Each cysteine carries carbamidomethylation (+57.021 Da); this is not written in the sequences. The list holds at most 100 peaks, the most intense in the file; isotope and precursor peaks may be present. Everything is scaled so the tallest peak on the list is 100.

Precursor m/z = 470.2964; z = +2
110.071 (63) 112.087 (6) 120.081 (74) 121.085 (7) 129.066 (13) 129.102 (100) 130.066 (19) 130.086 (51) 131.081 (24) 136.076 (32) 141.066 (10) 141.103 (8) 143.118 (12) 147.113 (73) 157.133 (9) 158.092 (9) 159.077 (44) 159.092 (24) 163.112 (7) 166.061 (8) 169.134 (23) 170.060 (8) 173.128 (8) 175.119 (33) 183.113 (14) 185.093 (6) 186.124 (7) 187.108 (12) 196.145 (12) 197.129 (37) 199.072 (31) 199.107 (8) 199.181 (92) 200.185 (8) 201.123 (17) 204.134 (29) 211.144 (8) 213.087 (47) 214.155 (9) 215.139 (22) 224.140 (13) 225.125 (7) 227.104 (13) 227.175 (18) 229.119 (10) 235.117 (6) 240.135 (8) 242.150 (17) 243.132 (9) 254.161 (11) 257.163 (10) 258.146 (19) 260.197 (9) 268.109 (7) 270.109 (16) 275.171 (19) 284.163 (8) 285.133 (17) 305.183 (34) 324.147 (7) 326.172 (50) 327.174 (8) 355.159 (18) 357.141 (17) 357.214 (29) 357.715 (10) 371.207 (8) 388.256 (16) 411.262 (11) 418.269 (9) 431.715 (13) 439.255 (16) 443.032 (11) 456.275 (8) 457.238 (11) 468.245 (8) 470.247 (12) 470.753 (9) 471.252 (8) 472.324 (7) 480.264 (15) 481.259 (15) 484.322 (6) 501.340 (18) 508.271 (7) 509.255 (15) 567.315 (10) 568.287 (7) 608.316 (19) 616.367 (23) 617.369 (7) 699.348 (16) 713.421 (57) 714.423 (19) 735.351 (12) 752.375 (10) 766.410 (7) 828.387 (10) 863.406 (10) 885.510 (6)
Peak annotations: 129.102 -> y1-H2O; 130.086 -> y1-NH3; 147.113 -> y1; 199.181 -> a2; 200.185 -> a2 isotope; 227.175 -> b2; 257.163 -> y2-H2O; 258.146 -> y2-NH3; 275.171 -> y2; 326.172 -> internal LPD; 327.174 -> internal LPD isotope; 357.214 -> y6++; 357.715 -> y6++ isotope; 388.256 -> y3; 411.262 -> a4; 439.255 -> b4; 501.340 -> y4; 567.315 -> internal PDILQ; 616.367 -> y5; 617.369 -> y5 isotope; 713.421 -> y6; 714.423 -> y6 isotope
Possible peptides:
1. ILPDILQK, 0.50
2. LLPDLIQK, 0.50
Mass alone cannot separate the I and L versions.
Measured neutral mass: 938.578 Da
Apparently also in the isolation window: QLFHPEQLITGK (3+), giving 204.134 -> y2; 242.150 -> b2; 305.183 -> y3; 418.269 -> y4; 752.375 -> b6; 885.510 -> y8

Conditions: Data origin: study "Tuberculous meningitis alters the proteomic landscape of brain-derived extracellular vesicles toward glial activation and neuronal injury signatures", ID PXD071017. Sample source (organism): Oryctolagus cuniculus. Recorded for this sample: material: brain-derived extracellular vesicles. Protein digestion was performed with trypsin. The mass spectrometer was Orbitrap Exploris 240.